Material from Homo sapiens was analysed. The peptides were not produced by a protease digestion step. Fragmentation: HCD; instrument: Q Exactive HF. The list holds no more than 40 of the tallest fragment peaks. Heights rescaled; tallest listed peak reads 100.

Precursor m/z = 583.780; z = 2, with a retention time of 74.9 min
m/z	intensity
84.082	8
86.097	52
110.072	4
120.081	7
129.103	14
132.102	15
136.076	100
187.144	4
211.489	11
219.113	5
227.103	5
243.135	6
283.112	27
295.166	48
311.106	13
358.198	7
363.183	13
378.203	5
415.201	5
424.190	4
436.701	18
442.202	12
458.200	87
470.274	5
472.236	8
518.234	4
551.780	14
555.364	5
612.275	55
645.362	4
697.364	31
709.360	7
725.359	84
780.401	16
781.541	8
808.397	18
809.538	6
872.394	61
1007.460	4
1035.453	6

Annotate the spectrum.
132.10 y1; 295.17 y2; 442.20 y3; 709.36 y6; 458.20 b4; 612.28 b6; 725.36 b7; 363.18 b7 2+; 872.39 b8; 436.70 b8 2+; 1035.45 b9; 518.23 b9 2+; 378.20 y3-CH4SO; 424.19 y3-H2O; 645.36 y6-CH4SO; 808.40 b8-CH4SO; 697.36 a7; 1007.46 a9; 551.78 p-CH4SO 2+; 283.11 internal-M(ox)Y-CO; 311.11 internal-M(ox)Y; 415.20 internal-PGIM(ox); 86.10 Imm-L/I; 136.08 Imm-Y

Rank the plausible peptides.
* REGDPGIM(ox)YL	secure

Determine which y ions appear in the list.
y1, y2, y3 and y6.

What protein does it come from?
Kinesin-like protein KIF18B (KIF18B, Q86Y91), residues 122 to 131.

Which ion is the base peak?
m/z 136.076 represents Imm-Y, namely the immonium ion of tyrosine.

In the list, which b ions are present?
b4, b6, b7, b8 and b9.